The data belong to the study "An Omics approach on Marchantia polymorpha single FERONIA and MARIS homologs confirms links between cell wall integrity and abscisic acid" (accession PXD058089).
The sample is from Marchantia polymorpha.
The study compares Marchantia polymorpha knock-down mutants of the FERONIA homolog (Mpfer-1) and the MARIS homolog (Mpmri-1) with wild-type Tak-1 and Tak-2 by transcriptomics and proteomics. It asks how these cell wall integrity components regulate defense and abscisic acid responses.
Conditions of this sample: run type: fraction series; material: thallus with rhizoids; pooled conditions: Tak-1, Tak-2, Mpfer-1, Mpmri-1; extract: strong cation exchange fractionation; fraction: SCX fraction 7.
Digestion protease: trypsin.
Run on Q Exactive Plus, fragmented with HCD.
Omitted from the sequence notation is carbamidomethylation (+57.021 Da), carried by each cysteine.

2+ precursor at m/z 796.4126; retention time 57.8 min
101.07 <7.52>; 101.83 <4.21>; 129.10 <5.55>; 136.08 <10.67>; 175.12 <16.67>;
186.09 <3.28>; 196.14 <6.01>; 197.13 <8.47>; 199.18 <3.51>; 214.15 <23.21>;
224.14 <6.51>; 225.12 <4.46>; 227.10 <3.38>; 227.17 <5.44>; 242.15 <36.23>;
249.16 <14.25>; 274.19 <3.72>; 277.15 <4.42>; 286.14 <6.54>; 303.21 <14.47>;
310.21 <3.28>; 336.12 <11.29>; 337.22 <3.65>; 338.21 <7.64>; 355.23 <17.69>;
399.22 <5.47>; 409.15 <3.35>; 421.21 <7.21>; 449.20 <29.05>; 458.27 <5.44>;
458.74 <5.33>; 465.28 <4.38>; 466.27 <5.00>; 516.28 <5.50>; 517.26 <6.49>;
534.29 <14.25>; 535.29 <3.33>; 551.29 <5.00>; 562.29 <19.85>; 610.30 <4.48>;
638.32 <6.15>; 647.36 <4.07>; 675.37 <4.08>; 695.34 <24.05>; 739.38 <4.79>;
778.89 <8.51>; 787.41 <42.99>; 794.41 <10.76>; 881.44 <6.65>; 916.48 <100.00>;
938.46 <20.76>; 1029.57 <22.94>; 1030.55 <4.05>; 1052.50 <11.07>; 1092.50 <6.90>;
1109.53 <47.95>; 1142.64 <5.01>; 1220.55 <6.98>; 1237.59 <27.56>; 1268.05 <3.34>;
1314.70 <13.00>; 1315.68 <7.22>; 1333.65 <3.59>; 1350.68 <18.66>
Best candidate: QLLQGNGSVGSNYVR
Probability correct: 0.99
PTMs: none | Monoisotopic mass: 1590.8114 Da | Precursor error: -0.5 ppm | Share of listed intensity explained: 53% | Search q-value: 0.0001 | Organism: Marchantia polymorpha | Residues whose order the peaks leave open: Q1-L2, N12-Y13
What each peak is: 1109.53 y11; 787.41 parent-H2O(2+); 242.15 b2; 1237.59 y12; 695.34 y6; 214.15 a2; 938.46 y9; 1350.68 y13; 355.23 b3; 175.12 y1; 1052.50 y10; 794.41 y7; 136.08 immonium Y; 338.21 b3-NH3; 101.07 a1; 1220.55 y12-NH3; 1092.50 y11-NH3; 881.44 y8; 224.14 b2-H2O; 638.32 y5; 227.17 int. LL; 466.27 b4-NH3; 551.29 y4; 610.30 y12-H2O(2+); 225.12 b2-NH3; 465.28 b4-H2O; 274.19 y2; 337.22 b3-H2O; 1333.65 y13-NH3; 199.18 int. LL-CO; 186.09 int. QG
Further peaks fit a co-eluting peptide: IYGDIIPATTQDKR, 2+, precursor 795.93. Ions: 277.15 b2; 303.21 y2; 449.20 b4; 562.29 b5; 675.37 b6; 916.48 y8; 1029.57 y9; 1142.64 y10; 1314.70 y12